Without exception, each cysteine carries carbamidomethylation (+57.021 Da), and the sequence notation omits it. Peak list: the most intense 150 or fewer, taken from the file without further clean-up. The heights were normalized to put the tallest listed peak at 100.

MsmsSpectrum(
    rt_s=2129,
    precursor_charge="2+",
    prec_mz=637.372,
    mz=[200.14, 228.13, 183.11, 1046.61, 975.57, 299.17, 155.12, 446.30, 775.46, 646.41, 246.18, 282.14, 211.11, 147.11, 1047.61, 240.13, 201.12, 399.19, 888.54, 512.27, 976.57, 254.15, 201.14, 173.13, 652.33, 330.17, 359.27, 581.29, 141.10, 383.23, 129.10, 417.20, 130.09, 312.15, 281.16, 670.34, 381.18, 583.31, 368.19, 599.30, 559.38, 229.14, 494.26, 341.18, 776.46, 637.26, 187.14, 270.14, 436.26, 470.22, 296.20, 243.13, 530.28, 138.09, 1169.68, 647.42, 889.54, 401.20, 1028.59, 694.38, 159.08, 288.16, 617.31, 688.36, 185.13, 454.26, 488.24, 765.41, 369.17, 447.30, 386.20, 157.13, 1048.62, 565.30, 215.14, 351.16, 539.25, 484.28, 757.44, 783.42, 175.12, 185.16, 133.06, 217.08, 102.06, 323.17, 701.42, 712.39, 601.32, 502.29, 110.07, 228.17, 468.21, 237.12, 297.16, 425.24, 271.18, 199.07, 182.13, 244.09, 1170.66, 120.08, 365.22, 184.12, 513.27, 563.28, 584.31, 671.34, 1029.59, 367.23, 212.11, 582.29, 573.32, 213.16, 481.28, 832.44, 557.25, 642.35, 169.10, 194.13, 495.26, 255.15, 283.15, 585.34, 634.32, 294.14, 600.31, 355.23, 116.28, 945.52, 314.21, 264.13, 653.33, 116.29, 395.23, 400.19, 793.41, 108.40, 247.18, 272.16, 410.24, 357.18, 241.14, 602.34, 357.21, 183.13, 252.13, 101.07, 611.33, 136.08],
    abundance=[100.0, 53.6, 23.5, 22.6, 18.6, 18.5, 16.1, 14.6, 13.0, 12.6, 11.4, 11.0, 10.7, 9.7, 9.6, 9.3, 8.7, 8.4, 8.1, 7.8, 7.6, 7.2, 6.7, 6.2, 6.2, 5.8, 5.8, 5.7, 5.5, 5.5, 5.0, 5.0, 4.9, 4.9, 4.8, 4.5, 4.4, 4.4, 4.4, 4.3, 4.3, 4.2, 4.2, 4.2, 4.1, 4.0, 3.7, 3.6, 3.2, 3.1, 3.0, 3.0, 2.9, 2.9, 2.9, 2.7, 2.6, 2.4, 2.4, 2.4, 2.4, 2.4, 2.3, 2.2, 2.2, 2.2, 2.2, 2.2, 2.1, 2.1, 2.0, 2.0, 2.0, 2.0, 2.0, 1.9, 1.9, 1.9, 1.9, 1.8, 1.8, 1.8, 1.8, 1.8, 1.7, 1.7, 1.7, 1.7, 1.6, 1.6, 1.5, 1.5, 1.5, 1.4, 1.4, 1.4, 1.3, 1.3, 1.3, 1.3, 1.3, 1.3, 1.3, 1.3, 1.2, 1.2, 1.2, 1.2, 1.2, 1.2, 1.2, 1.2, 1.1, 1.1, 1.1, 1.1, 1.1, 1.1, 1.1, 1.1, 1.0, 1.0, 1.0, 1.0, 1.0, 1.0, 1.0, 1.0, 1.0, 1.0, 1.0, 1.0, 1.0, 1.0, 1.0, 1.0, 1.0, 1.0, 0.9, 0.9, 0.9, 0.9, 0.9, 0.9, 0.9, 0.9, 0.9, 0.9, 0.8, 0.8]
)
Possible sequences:
#1 NLASLESLSIVK (secure, 99%)
PTMs: none
Backbone bonds with an ion: 10 of 11
Residues the ladder does not order: N1-L2
Annotated peaks: 147.11 -> y1 | 246.18 -> y2 | 359.27 -> y3 | 446.30 -> y4 | 559.38 -> y5 | 646.41 -> y6 | 775.46 -> y7 | 888.54 -> y8 | 975.57 -> y9 | 1046.61 -> y10 | 228.13 -> b2 | 299.17 -> b3 | 386.20 -> b4 | 129.10 -> y1-H2O | 130.09 -> y1-NH3 | 228.17 -> y2-H2O | 757.44 -> y7-H2O | 436.26 -> y8-NH3^2 | 1028.59 -> y10-H2O | 211.11 -> b2-NH3 | 281.16 -> b3-H2O | 282.14 -> b3-NH3 | 368.19 -> b4-H2O | 369.17 -> b4-NH3 | 481.28 -> b5-H2O | 200.14 -> a2 | 271.18 -> a3 | 157.13 -> internal LA-CO | 159.08 -> internal AS | 173.13 -> internal SL-CO | 183.11 -> internal SL-H2O | 185.13 -> internal LA | 185.16 -> internal IV-CO | 199.07 -> internal ES-H2O | 201.12 -> internal SL | 213.16 -> internal IV | 215.14 -> internal LE-CO | 217.08 -> internal ES | 243.13 -> internal LE | 254.15 -> internal LAS-H2O | 270.14 -> internal SLS-H2O | 272.16 -> internal LAS | 288.16 -> internal SLS | 296.20 -> internal LSI-H2O | 312.15 -> internal SLE-H2O | 314.21 -> internal LSI | 330.17 -> internal SLE | 417.20 -> internal SLES | 102.06 -> immonium E | 184.12 -> internal SL-H2O M+1 | 201.14 -> a2 M+1 | 212.11 -> b2-NH3 M+1 | 229.14 -> b2 M+1 | 247.18 -> y2 M+1 | 255.15 -> internal LAS-H2O M+1 | 283.15 -> b3-NH3 M+1 | 447.30 -> y4 M+1 | 647.42 -> y6 M+1 | 776.46 -> y7 M+1 | 889.54 -> y8 M+1 | 976.57 -> y9 M+1 | 1029.59 -> y10-H2O M+1 | 1047.61 -> y10 M+1 | 1048.62 -> y10 M+2

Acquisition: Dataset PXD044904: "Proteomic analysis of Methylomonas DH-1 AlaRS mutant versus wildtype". The sample originates from Methylomonas sp. The sample: strain: DH-1; material: cells; medium: nitrate mineral salts medium with 20% methane. Enzymatic digestion was performed using trypsin. Acquisition details: instrument Q Exactive Plus, fragmentation HCD.